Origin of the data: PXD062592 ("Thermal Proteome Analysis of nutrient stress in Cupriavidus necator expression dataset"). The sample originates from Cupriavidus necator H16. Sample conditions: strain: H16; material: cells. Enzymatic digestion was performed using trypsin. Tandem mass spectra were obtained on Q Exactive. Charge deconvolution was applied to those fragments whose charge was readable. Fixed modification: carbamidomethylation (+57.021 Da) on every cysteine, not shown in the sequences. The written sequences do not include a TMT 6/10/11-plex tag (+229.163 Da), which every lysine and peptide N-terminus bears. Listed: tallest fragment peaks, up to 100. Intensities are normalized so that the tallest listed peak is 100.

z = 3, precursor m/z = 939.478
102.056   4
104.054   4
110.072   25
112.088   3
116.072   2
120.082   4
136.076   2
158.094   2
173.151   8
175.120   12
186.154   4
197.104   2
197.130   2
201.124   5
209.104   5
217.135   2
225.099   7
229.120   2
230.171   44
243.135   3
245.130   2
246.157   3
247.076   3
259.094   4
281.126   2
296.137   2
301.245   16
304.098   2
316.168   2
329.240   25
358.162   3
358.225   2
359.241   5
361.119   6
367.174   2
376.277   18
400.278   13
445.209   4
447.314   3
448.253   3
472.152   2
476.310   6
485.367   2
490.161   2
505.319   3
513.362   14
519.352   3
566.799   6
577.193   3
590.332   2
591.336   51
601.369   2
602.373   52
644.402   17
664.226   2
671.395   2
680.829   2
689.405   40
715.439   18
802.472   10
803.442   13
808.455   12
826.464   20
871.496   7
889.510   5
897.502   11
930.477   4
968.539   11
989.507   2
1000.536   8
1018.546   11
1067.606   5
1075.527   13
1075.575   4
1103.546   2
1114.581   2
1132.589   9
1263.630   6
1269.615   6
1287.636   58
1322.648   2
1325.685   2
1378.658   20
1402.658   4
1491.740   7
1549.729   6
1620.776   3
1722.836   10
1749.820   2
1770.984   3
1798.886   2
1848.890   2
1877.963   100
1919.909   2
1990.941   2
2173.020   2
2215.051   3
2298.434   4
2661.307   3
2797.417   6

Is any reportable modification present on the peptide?
Modifications to report: none.

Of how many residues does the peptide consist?
23 amino acid residues.

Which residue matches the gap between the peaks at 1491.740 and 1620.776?
The residue mass of glutamate (E) is 129.043, which matches the gap of 129.036.

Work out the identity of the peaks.
mz,ion
376.277,y1
505.319,y2
602.373,y3
689.405,y4
826.464,y5
897.502,y6
968.539,y7
1067.606,y8
1325.685,y10
1798.886,y15
2173.020,y19
329.240,b1
400.278,b2
513.362,b3
644.402,b4
715.439,b5
802.472,b6
889.510,b7
1018.546,b8
1075.575,b9
1132.589,b10
1263.630,b11
1378.658,b12
1491.740,b13
1620.776,b14
1749.820,b15
1848.890,b16
2215.051,b20
671.395,y4-H2O
808.455,y5-H2O
871.496,b7-H2O
1000.536,b8-H2O
1114.581,b10-H2O
301.245,a1
485.367,a3
197.104,internal HS-CO
201.124,internal DI-CO
209.104,internal AH
225.099,internal HS
229.120,internal DI
243.135,internal IE
247.076,internal MD
259.094,internal EE
296.137,internal AHS
304.098,internal GMD
316.168,internal ALM
358.162,internal DIE
361.119,internal GGMD
367.174,internal AAHS
102.056,Imm-E
104.054,Imm-M
110.072,Imm-H
230.171,intact tag

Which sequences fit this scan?
VALMASSEGGMDIEEVAAHSPEK
Estimated confidence: 99%
Other contenders: none